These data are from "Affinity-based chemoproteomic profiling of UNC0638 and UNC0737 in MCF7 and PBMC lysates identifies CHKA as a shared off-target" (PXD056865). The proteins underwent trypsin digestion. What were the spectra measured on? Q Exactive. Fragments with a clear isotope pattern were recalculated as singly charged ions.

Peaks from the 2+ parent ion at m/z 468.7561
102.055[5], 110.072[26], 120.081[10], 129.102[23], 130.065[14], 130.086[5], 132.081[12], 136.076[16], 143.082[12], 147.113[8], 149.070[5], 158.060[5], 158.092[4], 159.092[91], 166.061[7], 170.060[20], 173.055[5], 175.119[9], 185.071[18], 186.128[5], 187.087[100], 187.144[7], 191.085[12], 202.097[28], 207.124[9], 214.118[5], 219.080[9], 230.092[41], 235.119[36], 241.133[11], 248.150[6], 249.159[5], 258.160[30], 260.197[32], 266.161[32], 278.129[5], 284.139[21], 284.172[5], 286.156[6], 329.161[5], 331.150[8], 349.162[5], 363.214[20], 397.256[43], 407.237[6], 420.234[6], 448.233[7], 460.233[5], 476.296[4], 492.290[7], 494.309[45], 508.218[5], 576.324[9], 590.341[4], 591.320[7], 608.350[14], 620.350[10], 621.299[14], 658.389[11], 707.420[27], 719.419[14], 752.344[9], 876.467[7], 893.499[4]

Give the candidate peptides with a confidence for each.
[Carbamyl]-WVNPHKL, 0.90

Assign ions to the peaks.
110.07,imm(H)
159.09,imm(W)
202.10,a1
230.09,b1
260.20,y2
329.16,b2
349.16,internal NPH
363.21,internal PHK
397.26,y3
448.23,internal VNPH
476.30,y4-H2O
494.31,y4
591.32,y5-NH3
608.35,y5
707.42,y6

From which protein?
Glucose-6-phosphate 1-dehydrogenase (G6PD, P11413), residues 509 to 515.

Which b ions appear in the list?
b1 and b2.

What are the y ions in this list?
y2, y3, y4, y5 and y6.